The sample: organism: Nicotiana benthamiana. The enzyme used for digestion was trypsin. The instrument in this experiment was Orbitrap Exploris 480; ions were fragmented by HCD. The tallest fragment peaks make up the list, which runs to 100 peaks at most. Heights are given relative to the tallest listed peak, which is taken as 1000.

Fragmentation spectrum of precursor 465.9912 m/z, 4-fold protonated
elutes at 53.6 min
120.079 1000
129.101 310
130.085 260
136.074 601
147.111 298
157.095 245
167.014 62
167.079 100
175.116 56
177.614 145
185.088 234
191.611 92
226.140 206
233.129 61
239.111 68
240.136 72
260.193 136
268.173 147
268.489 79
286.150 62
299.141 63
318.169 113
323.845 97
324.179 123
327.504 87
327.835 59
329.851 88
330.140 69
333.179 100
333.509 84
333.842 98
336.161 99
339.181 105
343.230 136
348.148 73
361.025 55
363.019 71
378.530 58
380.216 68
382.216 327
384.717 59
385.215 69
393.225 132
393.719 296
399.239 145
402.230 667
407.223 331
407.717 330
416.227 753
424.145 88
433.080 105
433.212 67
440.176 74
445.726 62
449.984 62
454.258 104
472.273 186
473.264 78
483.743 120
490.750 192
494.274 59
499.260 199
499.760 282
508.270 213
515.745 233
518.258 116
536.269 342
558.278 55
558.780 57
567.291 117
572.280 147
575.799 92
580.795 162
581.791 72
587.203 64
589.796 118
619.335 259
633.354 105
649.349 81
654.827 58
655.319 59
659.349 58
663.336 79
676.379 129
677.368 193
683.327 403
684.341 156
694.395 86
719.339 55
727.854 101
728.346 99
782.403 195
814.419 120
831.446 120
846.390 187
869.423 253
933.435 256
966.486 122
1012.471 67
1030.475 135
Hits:
* KRNPPTHPSYFEM(ox)IK [firm, 99%]
PTMs: oxidation on M13; Calculated monoisotopic mass: 1859.9352 Da; Explained intensity: 67%; Bond coverage: 11 of 14; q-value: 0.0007; Precursor neutral mass: 1859.936 Da
Explained peaks: immonium F at 120.08; b7^2 at 416.23; immonium Y at 136.07; y11^2 at 683.33; y4 at 536.27; b7-H2O^2 at 407.22; b7-NH3^2 at 407.72; b3-NH3 at 382.22; y1-H2O at 129.10; y1 at 147.11; b9-NH3^2 at 499.76; y1-NH3 at 130.09; y5-CH4SO at 619.34; y7 at 933.44; PS-CO internal at 157.10; PS internal at 185.09; y8^2 at 515.75; b9^2 at 508.27; b9-H2O^2 at 499.26; y6-CH4SO at 782.40; b6-NH3 at 677.37; y6 at 846.39; y4-CH4SO at 472.27; b10-H2O^2 at 580.80; b14^3 at 572.28; b2-NH3 at 268.17; b3 at 399.24; y2 at 260.19; y3-CH4SO at 343.23; y8 at 1030.48; b6-H2O at 676.38; y8-CH4SO at 966.49; b7 at 831.45; b7-NH3 at 814.42; y8-CH4SO^2 at 483.74; b10^2 at 589.80; y4-H2O at 518.26; b9^3 at 339.18; b12^2 at 727.85; PS-H2O internal at 167.08; PTH internal at 336.16; b3-NH3^2 at 191.61; b6 at 694.40; b11^2 at 663.34; YFE internal at 440.18; b4-NH3^2 at 240.14; TH internal at 239.11; PPTH internal at 433.21; y8-H2O at 1012.47; precursor-CH4SO^4 at 449.98; b11-NH3^2 at 654.83; b12-NH3^2 at 719.34